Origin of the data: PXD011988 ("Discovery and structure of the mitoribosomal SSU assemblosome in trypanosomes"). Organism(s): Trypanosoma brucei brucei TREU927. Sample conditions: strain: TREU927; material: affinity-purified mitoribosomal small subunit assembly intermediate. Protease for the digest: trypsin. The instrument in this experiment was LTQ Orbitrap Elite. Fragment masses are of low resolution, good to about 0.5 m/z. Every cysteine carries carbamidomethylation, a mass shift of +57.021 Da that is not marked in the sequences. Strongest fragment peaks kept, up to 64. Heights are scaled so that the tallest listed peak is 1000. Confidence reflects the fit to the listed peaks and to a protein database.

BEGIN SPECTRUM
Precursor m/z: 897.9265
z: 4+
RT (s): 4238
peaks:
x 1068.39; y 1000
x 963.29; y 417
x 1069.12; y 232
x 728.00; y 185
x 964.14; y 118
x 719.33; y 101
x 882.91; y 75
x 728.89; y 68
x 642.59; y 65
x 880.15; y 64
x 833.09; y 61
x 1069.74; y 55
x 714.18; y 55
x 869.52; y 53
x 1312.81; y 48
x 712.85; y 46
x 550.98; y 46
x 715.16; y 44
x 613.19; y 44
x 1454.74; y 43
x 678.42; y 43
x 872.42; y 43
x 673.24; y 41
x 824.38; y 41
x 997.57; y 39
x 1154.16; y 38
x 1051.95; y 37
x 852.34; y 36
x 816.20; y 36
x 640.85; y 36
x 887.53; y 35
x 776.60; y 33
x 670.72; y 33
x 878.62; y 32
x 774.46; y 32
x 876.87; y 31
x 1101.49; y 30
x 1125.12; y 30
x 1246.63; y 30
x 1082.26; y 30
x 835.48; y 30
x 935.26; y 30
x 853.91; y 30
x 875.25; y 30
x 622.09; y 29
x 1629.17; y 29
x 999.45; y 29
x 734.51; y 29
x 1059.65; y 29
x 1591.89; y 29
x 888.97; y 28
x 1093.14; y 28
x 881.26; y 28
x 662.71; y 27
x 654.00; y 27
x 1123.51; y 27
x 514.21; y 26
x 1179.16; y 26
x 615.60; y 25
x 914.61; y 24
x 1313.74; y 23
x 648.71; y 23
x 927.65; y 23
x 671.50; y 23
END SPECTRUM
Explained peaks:
b13^2	728.00
b15^2	833.09
y16^2	963.29
y18^2	1068.39
y10	1312.81
y10+i	1313.74
b13	1454.74
Peptide call: VCTAHDGNENDQLPIPSAIEDPDWLQHFTLR
Probability: 90%
Not ruled out: none in contention
Monoisotopic mass: 3587.6739 Da; Precursor mass error: +0.8 ppm; Protein's organism: Trypanosoma brucei; Measured neutral mass: 3587.677 Da; Residues the ladder does not order: V1-L13, P14-I15, P16-D21, P22-R31